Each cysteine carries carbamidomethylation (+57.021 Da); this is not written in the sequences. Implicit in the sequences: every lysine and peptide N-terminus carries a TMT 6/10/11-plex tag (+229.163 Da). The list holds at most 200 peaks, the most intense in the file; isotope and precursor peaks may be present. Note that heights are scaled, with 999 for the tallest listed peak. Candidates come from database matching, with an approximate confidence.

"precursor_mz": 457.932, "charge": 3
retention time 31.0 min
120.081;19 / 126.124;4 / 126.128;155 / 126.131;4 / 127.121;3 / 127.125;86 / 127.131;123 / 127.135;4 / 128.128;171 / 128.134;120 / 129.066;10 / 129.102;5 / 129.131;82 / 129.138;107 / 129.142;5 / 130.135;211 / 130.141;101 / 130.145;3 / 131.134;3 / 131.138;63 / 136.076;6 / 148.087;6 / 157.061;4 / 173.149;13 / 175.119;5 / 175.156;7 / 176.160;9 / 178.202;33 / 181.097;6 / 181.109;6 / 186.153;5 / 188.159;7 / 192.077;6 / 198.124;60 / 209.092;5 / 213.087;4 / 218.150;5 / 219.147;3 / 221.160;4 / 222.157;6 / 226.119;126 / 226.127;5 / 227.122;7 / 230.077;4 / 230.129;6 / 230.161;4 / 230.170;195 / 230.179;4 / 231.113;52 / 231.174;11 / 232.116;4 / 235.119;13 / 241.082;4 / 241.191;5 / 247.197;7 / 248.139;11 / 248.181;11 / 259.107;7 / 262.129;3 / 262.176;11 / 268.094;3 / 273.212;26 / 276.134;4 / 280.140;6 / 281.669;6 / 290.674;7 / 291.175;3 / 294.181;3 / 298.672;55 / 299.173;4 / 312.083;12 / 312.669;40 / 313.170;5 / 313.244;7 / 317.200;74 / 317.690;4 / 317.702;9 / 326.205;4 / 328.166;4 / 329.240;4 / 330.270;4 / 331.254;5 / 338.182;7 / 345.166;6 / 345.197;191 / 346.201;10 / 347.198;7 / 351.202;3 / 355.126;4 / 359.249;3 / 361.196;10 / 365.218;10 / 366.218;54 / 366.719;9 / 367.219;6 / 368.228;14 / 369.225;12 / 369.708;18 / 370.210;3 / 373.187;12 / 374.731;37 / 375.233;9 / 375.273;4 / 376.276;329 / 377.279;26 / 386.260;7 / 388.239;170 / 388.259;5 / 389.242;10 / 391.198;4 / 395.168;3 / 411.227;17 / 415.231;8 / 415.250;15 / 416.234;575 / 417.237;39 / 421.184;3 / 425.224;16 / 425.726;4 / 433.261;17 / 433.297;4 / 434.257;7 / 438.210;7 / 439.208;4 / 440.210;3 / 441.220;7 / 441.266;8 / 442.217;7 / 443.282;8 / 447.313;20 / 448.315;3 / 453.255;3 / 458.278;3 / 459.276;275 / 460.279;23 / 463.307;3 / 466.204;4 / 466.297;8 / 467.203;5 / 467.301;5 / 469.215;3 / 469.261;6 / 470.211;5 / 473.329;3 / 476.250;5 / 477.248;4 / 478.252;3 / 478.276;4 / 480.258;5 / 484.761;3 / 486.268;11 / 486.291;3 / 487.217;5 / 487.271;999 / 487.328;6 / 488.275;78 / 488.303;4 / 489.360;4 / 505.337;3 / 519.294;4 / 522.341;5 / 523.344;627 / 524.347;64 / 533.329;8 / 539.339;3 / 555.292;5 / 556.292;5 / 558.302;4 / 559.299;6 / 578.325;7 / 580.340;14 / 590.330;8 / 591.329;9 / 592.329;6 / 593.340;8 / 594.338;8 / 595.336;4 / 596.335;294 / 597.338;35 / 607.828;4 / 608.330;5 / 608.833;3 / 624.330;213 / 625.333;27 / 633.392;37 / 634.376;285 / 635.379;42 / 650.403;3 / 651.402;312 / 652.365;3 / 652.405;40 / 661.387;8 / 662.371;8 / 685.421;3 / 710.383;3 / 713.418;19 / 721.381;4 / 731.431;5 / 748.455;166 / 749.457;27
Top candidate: DAAHPQFK, probability 0.99
Calculated mass: 1370.7712 Da; Matched intensity: 84%; Cleavages seen: 7 of 7; Species: Mus musculus; Measured neutral mass: 1370.774 Da
Peak labels: 487.271 b3; 523.344 y2; 416.234 b2; 376.276 y1; 651.402 y3; 596.335 a4; 634.376 y3-NH3; 624.330 b4; 130.135 reporter; 230.170 intact tag; 345.197 b1; 128.128 reporter; 388.239 a2; 748.455 y4; 126.128 reporter; 226.119 int(PQ); 127.131 reporter; 128.134 reporter; 129.138 reporter; 130.141 reporter; 127.125 reporter; 129.131 reporter; 488.275 b3 isotope; 317.200 a1; 524.347 y2 isotope; 131.138 reporter; 198.124 int(PQ-CO); 366.218 y4-NH3++; 635.379 y3-NH3 isotope; 312.669 b4++; 652.405 y3 isotope; 417.237 b2 isotope; 374.731 y4++; 633.392 y3-H2O; 597.338 a4 isotope; 749.457 y4 isotope; 625.333 b4 isotope; 377.279 y1 isotope; 120.081 imm(F); 425.224 b6++; 235.119 int(HP); 373.187 int(PQF); 248.139 int(QF-CO); 262.176 y2++; 231.174 intact tag isotope; 361.196 b5++; 389.242 a2 isotope; 346.201 b1 isotope; 366.719 y4-NH3++ isotope; 375.233 y4++ isotope; 227.122 int(PQ) isotope; 280.140 int(AAH); 367.219 y4-NH3++ 2nd isotope; 469.261 b3-H2O; 731.431 y4-NH3; 129.142 reporter; 313.170 b4++ isotope; 126.131 reporter; 317.690 y3-NH3++; 127.135 reporter; 126.124 reporter; 276.134 int(QF); 326.205 y3++; 721.381 b5; 425.726 b6++ isotope; 131.134 reporter; 505.337 y2-H2O; 359.249 y1-NH3; 130.145 reporter; 127.121 reporter

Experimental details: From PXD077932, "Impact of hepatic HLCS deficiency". Species: Mus musculus. Experimental condition: run type: fraction series; material: liver; genotype: Hlcs floxed; time: 24 h fasted; tmt mix: eGFP-injected control and iCre-injected Hlcs liver knockout; fraction: 13. Cleavage enzyme: trypsin. MS2 spectra: HCD, acquired on Orbitrap Fusion Lumos.